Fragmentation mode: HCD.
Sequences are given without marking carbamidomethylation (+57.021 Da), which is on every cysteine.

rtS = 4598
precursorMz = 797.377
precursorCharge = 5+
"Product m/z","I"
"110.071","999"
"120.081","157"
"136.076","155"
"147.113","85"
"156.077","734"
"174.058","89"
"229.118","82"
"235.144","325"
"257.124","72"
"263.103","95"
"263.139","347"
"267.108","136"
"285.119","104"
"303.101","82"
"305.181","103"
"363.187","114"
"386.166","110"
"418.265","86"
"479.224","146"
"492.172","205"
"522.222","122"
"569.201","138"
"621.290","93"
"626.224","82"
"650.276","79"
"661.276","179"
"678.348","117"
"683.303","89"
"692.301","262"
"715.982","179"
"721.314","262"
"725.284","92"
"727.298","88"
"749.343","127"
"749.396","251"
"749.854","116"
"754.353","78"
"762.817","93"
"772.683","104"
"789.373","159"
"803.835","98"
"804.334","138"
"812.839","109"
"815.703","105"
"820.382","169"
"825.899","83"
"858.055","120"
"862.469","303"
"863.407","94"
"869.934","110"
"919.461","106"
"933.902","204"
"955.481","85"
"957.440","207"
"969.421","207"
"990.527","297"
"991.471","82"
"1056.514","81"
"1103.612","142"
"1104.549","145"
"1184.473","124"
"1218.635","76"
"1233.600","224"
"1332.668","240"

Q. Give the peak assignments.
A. 110.071 = imm(H), 136.076 = imm(Y), 156.077 = y1, 174.058 = b1, 257.124 = internal QQ, 267.108 = y2-H2O, 285.119 = y2, 303.101 = b2, 386.166 = y3, 479.224 = y8++, 569.201 = b4, 626.224 = b5, 650.276 = y5, 661.276 = b11++, 692.301 = b18+++, 715.982 = b19+++, 721.314 = y6, 725.284 = b6, 772.683 = b21+++, 803.835 = b14-H2O++, 804.334 = b14-H2O++ 13C, 812.839 = b14++, 820.382 = y7, 825.899 = y14-NH3++, 858.055 = b23+++, 869.934 = y15++, 919.461 = y16++, 933.902 = b16++, 957.440 = y8, 969.421 = b17++, 1056.514 = y9

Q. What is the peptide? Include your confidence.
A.
* (+42.01)-MEEHGVTQTEHMATIEAHAVAQQVQQVHVATYTEH - confident, 99%

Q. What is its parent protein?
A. Nuclear respiratory factor 1 (NRF1, Q16656), residues 1 to 35.